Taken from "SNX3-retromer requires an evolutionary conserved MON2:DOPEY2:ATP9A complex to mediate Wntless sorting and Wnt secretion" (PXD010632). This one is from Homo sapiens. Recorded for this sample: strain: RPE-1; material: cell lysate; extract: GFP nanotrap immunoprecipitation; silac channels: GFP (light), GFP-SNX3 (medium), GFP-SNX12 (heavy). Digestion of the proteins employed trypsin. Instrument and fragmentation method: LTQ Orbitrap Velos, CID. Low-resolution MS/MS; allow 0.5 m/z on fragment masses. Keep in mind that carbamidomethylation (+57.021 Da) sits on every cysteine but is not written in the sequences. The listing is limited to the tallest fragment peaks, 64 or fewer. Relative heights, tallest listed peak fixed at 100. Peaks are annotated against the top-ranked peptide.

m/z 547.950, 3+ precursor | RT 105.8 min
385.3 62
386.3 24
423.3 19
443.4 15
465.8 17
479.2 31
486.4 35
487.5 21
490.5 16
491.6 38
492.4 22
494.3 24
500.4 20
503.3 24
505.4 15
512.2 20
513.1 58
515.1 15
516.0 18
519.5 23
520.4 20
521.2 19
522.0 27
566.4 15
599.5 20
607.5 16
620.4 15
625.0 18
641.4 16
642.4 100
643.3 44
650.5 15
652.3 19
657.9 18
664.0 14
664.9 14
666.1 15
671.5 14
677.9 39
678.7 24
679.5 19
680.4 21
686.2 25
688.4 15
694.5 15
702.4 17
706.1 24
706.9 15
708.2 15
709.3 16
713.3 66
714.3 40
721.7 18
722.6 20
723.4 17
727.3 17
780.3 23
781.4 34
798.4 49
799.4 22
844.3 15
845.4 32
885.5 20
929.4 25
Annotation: 479.2 -> y4 | 642.4 -> y5 | 643.3 -> y5 isotope | 652.3 -> b7-H2O | 713.3 -> y6 | 714.3 -> y6 isotope | 727.3 -> b8 | 798.4 -> b9 | 799.4 -> b9 isotope | 844.3 -> y7 | 929.4 -> b10
Peptide call: AGSVELLGAMAYCAPK(+4.03)
Match probability: 99%
Runners-up: n/a
Formula: C71H112[2H]4N18O22S2; Theoretical neutral mass: 1640.8204 Da; Cleavages seen: 5 of 15; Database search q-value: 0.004; From protein: Stalled ribosome sensor GCN1 (GCN1, Q92616); Organism: Homo sapiens; Order not fixed by the main ion series: A1-G8, C13-K16